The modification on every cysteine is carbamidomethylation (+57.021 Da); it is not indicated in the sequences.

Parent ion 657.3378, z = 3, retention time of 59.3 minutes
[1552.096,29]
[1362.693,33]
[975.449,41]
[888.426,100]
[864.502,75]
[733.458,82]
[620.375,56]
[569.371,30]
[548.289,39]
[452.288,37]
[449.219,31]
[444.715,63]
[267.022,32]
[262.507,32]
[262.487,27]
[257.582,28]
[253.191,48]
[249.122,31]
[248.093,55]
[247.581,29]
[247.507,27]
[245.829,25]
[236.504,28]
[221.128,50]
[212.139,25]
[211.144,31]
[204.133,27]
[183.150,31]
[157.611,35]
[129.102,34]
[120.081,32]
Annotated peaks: 204.133 [y2 +GK], 449.219 [y4 +NM], 548.289 [y5 +V], 888.426 [y8 +PQD], 444.715 [y8^2], 975.449 [y9 +S], 211.144 [b2 +LP], 452.288 [b5 +LGA], 620.375 [b7 +PA], 733.458 [b8 +L], 864.502 [b9 +M], 129.102 [y1-H2O], 183.150 [a2]
Sequence: LPLGAPALMMSPQDVNMGK - confident, 99%
Backbone bonds with an ion: 10 of 18
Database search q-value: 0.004
Protein match: BnaAnng05720D protein (BnaAnng05720D, A0A078HPD4)
Taxon: Brassica napus
Measured neutral mass: 1968.992 Da
Order not fixed by the main ion series: L1-P2, L3-A5, P6-A7, P12-D14, N16-M17, G18-K19

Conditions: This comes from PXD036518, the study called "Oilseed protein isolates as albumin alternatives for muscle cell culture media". The sample was digested using trypsin. Data were collected with HCD fragmentation on Orbitrap Exploris 480.